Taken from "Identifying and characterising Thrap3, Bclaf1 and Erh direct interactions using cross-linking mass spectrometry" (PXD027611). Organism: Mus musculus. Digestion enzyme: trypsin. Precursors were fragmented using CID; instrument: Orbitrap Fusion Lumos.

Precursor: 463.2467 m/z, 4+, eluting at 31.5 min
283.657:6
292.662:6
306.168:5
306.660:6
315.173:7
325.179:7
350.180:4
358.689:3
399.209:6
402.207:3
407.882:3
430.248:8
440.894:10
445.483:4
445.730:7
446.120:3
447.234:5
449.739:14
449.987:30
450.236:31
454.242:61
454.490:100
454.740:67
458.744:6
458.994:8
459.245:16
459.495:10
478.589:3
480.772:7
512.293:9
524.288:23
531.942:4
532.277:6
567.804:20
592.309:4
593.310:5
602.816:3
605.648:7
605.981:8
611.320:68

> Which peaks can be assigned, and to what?
y3 +SHR 399.209 | y4 +L 512.293 | y5^2 +H 325.179 | y7^2 +PL 430.248 | y8^2 +T 480.772 | y9^2 +S 524.288 | y10^2 +S 567.804 | y11^2 +S 611.320 | y11^3 407.882 | y14^3 +PFQ 531.942 | b5^2 315.173 | b6^2 +S 358.689 | b7^2 +S 402.207 | b5-H2O^2 306.168 | b5-NH3^2 306.660 | b6-NH3^2 350.180 | b11-H2O^2 592.309 | precursor-H2O^4 458.744 | precursor-NH3^4 458.994 | precursor-NH3^4 M+1 459.245 | precursor-NH3^4 M+2 459.495 | y14^3 M+1 532.277

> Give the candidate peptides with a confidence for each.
{"QKPFQSSSTPLHLSHR": "very high, 99%"}

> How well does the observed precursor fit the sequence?
The error is -1.0 ppm relative to the theoretical m/z of 463.2471.

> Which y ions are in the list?
y3, y4, y5, y7, y8, y9, y10, y11 and y14.

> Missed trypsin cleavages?
Zero missed sites.